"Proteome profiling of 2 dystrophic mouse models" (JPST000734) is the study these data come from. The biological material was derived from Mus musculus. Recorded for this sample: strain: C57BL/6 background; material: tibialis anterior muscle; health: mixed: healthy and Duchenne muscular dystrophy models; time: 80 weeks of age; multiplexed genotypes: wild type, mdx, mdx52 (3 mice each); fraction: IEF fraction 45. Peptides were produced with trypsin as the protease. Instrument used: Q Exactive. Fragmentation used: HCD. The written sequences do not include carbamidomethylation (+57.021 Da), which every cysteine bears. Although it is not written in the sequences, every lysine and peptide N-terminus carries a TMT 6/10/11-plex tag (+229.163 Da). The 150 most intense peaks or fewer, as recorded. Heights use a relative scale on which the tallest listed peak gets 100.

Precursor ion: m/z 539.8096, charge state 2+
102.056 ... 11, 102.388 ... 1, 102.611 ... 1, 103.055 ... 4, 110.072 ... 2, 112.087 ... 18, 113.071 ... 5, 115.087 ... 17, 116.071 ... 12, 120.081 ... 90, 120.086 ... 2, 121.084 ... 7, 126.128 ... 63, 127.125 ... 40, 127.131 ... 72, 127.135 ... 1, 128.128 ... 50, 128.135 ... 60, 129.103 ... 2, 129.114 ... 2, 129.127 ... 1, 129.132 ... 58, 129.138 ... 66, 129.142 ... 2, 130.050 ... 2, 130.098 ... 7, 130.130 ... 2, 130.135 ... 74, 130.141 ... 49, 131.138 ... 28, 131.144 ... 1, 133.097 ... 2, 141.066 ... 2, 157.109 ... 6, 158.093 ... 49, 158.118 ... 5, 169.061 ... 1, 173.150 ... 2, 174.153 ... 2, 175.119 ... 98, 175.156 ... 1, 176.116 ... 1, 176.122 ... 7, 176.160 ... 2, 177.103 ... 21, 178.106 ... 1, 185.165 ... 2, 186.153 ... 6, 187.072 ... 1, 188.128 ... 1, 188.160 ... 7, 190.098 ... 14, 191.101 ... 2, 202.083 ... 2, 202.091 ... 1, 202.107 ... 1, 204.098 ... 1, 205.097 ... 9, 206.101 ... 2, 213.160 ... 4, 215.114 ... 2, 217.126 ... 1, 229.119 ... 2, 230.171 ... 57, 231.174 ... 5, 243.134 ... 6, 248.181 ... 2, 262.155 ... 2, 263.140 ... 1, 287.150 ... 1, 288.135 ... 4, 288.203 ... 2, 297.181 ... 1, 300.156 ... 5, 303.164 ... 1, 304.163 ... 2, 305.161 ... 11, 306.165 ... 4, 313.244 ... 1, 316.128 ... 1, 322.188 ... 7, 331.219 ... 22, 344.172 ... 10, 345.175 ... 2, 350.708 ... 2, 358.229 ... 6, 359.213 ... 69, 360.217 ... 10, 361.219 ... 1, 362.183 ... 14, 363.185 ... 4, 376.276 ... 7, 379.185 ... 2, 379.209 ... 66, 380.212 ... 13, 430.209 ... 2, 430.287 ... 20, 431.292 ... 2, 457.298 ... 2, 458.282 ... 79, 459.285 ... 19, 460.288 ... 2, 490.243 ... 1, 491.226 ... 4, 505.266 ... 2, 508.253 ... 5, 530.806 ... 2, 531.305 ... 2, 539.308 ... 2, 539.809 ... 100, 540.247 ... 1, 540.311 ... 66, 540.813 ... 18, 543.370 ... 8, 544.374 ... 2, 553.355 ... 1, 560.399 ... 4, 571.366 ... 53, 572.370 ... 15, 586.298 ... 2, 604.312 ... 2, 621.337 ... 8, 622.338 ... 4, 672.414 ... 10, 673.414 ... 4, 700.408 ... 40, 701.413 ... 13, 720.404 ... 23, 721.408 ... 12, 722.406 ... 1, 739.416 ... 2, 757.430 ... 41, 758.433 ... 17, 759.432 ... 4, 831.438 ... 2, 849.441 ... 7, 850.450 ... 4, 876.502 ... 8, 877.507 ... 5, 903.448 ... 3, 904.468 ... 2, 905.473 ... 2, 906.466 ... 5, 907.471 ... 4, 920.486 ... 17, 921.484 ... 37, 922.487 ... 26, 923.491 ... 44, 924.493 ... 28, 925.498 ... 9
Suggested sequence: EVLEGFR (confidence 99%)
Mods: only the fixed ones
Theoretical neutral mass: 1077.6021 Da
Error: +2.3 ppm
Matched intensity: 82%
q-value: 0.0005
Source protein: Transforming acidic coiled-coil-containing protein 2 (Tacc2, Q9JJG0)
Position in protein: 1045-1051
Taxon: Mus musculus
Residues the ladder does not order: none
Fragment assignments: {"175.12": "y_1", "322.19": "y_2", "379.21": "y_3", "508.25": "y_4", "621.34": "y_5", "720.40": "y_6", "359.21": "b_1", "458.28": "b_2", "571.37": "b_3", "700.41": "b_4", "757.43": "b_5", "157.11": "y_1-H2O", "158.09": "y_1-NH3", "305.16": "y_2-NH3", "362.18": "y_3-NH3", "490.24": "y_4-H2O", "491.23": "y_4-NH3", "604.31": "y_5-NH3", "553.36": "b_3-H2O", "739.42": "b_5-H2O", "331.22": "a_1", "430.29": "a_2", "543.37": "a_3", "672.41": "a_4", "530.81": "p-H2O^2", "539.81": "p^2", "169.06": "int(EG-H2O)", "177.10": "int(GF-CO)", "185.17": "int(VL-CO)", "187.07": "int(EG)", "205.10": "int(GF)", "213.16": "int(VL)", "243.13": "int(LE)", "300.16": "int(LEG)", "102.06": "imm. E", "112.09": "imm. R-NH3", "120.08": "imm. F", "129.11": "imm. R", "230.17": "cleaved tag", "126.13": "tag reporter", "127.13": "tag reporter", "127.13": "tag reporter", "127.14": "tag reporter", "128.13": "tag reporter", "128.14": "tag reporter", "129.13": "tag reporter", "129.13": "tag reporter", "129.14": "tag reporter", "129.14": "tag reporter", "130.13": "tag reporter", "130.14": "tag reporter", "130.14": "tag reporter", "131.14": "tag reporter", "131.14": "tag reporter", "121.08": "imm. F isotope", "176.12": "y_1 isotope", "178.11": "int(GF-CO) isotope", "206.10": "int(GF) isotope", "231.17": "cleaved tag isotope", "306.17": "y_2-NH3 isotope", "360.22": "b_1 isotope", "361.22": "b_1 2nd isotope", "363.19": "y_3-NH3 isotope", "380.21": "y_3 isotope", "431.29": "a_2 isotope", "459.29": "b_2 isotope", "460.29": "b_2 2nd isotope", "531.31": "p-H2O^2 isotope", "540.31": "p^2 isotope", "540.81": "p^2 2nd isotope", "544.37": "a_3 isotope", "572.37": "b_3 isotope", "622.34": "y_5 isotope", "673.41": "a_4 isotope", "701.41": "b_4 isotope", "721.41": "y_6 isotope", "722.41": "y_6 2nd isotope", "758.43": "b_5 isotope", "759.43": "b_5 2nd isotope"}